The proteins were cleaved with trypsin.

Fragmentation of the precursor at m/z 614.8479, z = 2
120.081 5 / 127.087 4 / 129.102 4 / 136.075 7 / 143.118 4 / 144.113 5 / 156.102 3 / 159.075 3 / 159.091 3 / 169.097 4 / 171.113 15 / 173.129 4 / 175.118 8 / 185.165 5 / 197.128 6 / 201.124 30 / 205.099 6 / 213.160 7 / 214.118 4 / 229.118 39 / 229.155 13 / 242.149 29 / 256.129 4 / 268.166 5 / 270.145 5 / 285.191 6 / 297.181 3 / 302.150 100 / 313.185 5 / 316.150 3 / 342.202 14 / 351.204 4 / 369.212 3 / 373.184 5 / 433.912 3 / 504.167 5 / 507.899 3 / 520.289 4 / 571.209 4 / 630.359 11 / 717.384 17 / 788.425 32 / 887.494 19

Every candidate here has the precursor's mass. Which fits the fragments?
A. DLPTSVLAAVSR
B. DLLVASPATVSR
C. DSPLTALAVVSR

Answer: B, DLLVASPATVSR. Ion types: b and y; matched: 2 for A, 7 for B and 1 for C.

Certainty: very high, 99%
Fragment annotation: 175.118 (y1) | 201.124 (a2) | 229.118 (b2) | 256.129 (int(ASP)) | 270.145 (int(PAT)) | 342.202 (b3) | 369.212 (int(PATV)) | 630.359 (y6) | 717.384 (y7) | 788.425 (y8) | 887.494 (y9)